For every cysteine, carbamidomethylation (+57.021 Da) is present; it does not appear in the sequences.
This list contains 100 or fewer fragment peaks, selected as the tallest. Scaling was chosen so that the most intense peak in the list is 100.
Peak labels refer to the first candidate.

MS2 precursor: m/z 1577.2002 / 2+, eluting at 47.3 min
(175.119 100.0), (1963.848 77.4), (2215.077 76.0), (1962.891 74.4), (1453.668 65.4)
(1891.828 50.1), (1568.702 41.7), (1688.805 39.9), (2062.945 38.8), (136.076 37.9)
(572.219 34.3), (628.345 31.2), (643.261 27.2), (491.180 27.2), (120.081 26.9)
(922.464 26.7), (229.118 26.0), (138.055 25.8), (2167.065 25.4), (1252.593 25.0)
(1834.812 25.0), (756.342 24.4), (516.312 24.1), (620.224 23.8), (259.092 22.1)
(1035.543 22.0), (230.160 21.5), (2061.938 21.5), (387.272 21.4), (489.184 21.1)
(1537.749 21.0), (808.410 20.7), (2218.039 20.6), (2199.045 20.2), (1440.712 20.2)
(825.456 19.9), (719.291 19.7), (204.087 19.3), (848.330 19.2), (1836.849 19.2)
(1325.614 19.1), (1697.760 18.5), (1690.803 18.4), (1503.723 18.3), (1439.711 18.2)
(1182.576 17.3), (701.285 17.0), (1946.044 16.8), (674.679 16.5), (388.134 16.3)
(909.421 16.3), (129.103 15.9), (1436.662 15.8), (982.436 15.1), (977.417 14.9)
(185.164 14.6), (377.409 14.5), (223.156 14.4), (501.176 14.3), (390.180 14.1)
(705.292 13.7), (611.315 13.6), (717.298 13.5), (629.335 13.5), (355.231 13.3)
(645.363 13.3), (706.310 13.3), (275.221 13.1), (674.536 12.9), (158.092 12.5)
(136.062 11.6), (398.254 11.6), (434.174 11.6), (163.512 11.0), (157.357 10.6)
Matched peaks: 136.076 = immonium Y, 158.092 = y1-NH3, 175.119 = y1, 387.272 = y3, 388.134 = int. EEE, 489.184 = int. TEEE, 491.180 = b4, 516.312 = y4, 620.224 = b5, 645.363 = y5, 701.285 = b6-H2O, 719.291 = b6, 808.410 = y6, 848.330 = b7, 922.464 = y7, 1035.543 = y8, 1252.593 = y10, 1436.662 = y12-NH3, 1453.668 = y12, 1568.702 = y13, 1697.760 = y14, 1834.812 = y15, 1891.828 = y16, 1962.891 = y17, 2061.938 = y18, 2062.945 = y18 iso1
Interpretation: MTEEEVEMLVAGHEDSNGCINYEELVR (99%)
Mods: only the fixed ones | Molecular formula: C130H205N35O50S3 | Monoisotopic mass: 3152.3737 Da | Matched intensity: 44% | Backbone bonds with an ion: 19 of 26 | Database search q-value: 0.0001 | Taxon: Homo sapiens | Precursor neutral mass: 3152.386 Da

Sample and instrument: organism=Homo sapiens. The study examines how the glycosyltransferase MGAT1 controls CD73 glycosylation, dimerization and membrane translocation, driving immune evasion in triple-negative breast cancer. For the proteomics, Flag-tagged MGAT1 and its binding partners were immunopurified from MDA-MB-468 cells, with wild-type cells as the control, and identified by LC-MS/MS. Experimental condition: strain: MDA-MB-468; material: cell lysate; extract: anti-Flag immunopurification, on-bead digest. The proteins were cleaved with trypsin. MS instrument: Q Exactive Plus | fragmentation: HCD.